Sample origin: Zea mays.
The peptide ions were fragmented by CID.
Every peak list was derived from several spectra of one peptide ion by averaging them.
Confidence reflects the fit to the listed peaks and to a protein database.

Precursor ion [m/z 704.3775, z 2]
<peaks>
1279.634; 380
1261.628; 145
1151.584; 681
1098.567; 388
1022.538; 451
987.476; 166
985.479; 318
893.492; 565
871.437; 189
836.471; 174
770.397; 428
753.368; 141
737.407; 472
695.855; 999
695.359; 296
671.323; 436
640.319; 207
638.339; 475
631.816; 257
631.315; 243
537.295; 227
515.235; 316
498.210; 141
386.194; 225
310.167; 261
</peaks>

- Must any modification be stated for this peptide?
  No modification to report.

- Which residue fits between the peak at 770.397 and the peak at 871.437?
  The match is threonine (T): gap 101.040, residue mass 101.048.

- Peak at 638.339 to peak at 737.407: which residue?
  Peak-to-peak difference 99.068; matches valine (V), residue mass 99.068.

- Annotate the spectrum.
  695.855 p-NH3++, 1151.584 y10, 893.492 y8, 638.339 y5, 737.407 y6, 1022.538 y9, 671.323 b6, 770.397 b7, 1098.567 b10, 1279.634 y11, 985.479 b9, 515.235 b4, 695.359 p-H2O++, 310.167 y2, 631.816 y11-NH3++, 631.315 b11++, 537.295 y4, 386.194 b3, 640.319 y11++, 871.437 b8, 836.471 y7, 1261.628 b11, 753.368 b7-NH3, 498.210 b4-NH3

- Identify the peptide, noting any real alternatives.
  1. KQEEGVVTNLYK, very strong, 99%